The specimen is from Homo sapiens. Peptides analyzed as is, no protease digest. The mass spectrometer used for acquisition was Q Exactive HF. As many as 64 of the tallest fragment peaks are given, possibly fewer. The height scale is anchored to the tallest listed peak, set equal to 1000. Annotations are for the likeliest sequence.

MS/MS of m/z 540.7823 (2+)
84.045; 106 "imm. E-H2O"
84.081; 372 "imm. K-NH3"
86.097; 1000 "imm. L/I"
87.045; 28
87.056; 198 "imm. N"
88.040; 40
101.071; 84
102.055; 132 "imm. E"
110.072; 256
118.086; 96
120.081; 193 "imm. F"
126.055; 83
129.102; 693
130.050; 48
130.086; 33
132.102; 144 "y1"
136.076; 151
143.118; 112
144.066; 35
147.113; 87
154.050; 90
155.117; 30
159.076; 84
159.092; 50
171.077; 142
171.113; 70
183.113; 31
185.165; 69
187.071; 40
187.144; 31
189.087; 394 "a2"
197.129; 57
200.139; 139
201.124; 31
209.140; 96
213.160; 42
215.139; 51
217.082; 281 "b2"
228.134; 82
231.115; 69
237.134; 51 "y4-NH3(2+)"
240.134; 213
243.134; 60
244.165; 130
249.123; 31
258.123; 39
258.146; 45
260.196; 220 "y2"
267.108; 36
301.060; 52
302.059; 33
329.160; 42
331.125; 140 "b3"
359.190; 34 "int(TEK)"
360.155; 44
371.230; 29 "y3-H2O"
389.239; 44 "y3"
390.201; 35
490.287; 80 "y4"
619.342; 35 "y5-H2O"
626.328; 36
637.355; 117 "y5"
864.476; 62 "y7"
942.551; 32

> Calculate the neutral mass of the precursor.
Taking the proton mass 1.00728 off the m/z and then multiplying by 2 gives 1079.550 Da.

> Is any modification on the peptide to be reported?
The answer is no.

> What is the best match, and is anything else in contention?
SENIFTEKL (99%)